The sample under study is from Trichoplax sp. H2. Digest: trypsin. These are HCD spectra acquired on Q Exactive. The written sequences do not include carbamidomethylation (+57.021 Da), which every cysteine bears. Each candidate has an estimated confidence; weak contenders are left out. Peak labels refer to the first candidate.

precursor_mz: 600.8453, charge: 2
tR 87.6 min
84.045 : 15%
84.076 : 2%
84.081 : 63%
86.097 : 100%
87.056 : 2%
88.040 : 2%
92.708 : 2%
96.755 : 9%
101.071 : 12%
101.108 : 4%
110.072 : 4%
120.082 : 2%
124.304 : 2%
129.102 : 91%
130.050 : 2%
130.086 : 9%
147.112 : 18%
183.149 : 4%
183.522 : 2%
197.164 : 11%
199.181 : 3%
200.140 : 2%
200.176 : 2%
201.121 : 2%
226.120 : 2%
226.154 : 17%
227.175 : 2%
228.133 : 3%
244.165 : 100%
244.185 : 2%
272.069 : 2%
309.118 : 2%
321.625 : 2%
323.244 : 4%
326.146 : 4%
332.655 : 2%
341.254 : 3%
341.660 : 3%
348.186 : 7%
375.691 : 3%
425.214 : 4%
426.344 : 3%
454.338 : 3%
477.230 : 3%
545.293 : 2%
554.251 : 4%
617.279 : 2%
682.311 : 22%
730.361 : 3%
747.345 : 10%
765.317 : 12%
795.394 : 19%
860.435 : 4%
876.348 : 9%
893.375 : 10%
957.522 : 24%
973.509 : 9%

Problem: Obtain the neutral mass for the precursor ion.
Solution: The m/z less the proton mass (1.00728), all multiplied by 2, is 1199.676 Da.

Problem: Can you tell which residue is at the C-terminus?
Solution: Residue: lysine (K).

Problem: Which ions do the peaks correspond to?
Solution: 84.08 (immonium K-NH3); 86.10 (immonium L/I); 88.04 (immonium D); 101.11 (a1); 129.10 (y1-H2O); 130.09 (y1-NH3); 147.11 (y1); 199.18 (internal LI-CO); 200.18 (a2); 201.12 (internal IS); 226.15 (y2-H2O); 227.18 (internal LI); 244.17 (y2); 323.24 (b3-H2O); 341.25 (b3); 426.34 (a4); 454.34 (b4); 545.29 (y5); 747.35 (y7); 860.44 (y8); 957.52 (b9); 973.51 (y9)

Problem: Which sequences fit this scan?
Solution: KVLISDSVDPK
Reliability: near certain
Runners-up: none close